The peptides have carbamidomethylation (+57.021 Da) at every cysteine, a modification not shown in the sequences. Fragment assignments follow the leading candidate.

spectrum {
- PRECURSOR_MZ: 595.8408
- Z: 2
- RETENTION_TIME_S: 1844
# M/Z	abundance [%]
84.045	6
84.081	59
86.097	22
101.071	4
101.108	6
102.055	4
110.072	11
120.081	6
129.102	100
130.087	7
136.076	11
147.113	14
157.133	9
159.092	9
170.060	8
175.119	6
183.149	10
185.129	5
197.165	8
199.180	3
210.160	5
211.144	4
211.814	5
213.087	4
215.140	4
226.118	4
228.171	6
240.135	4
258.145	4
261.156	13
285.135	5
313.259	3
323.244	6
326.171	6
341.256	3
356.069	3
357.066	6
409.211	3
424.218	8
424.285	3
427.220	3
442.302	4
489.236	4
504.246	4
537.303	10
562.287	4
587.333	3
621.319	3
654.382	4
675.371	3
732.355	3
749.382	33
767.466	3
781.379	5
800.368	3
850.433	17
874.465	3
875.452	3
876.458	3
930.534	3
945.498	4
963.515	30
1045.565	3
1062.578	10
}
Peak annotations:
147.11: y1 +K
261.16: y2 +N
424.22: y3 +Y
537.30: y4 +L
749.38: y6 +PD
850.43: y7 +T
963.52: y8 +L
1062.58: y9 +V
228.17: b2 +KV
341.26: b3 +L
442.30: b4 +T
654.38: b6 +PD
767.47: b7 +L
930.53: b8 +Y
129.10: y1-H2O
130.09: y1-NH3
732.36: y6-NH3
945.50: y8-H2O
1045.57: y9-NH3
210.16: b2-H2O
211.14: b2-NH3
323.24: b3-H2O
101.11: a1
313.26: a3
587.33: precursor-NH3(2+)
213.09: internal PD
215.14: internal LT
326.17: internal PDL
427.22: internal LTPD
489.24: internal PDLY
84.08: Imm-K-NH3
86.10: Imm-L/I
136.08: Imm-Y
Top candidate: KVLTPDLYNK - high
Modified residues: none
Theoretical neutral mass: 1189.6707 Da
Intensity explained: 73%
Cleavages seen: 8 of 9
Protein: Creatine kinase M-type (Ckm, P07310)
Location: 32-41

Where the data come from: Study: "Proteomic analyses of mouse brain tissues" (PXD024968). Sample species: Mus musculus. Digest: trypsin. These are HCD spectra acquired on Q Exactive HF.